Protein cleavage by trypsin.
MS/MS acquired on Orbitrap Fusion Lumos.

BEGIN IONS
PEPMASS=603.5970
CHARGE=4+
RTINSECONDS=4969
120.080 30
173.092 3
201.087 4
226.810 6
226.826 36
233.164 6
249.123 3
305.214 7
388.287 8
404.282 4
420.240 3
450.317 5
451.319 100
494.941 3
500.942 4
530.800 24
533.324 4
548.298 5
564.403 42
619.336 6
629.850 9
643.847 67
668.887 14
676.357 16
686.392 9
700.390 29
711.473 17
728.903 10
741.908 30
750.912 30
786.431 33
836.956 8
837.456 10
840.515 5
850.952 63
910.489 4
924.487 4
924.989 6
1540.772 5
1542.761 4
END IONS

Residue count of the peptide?
A total of 15 residues.

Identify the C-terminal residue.
Lysine (K)

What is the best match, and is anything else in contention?
1. [TMTpro]-VEERELPELTAEFIK[TMTpro] | 0.99

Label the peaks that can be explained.
120.080 is F immonium; 173.092 is internal TA; 201.087 is internal AE; 305.214 is intact tag; 404.282 is b1; 451.319 is y1; 530.800 is b6^2; 533.324 is b2; 564.403 is y2; 643.847 is b8^2; 700.390 is b9^2; 711.473 is y3; 741.908 is b10-H2O^2; 750.912 is b10^2; 786.431 is b11^2; 840.515 is y4; 850.952 is b12^2; 924.487 is b13^2; 924.989 is b13^2+i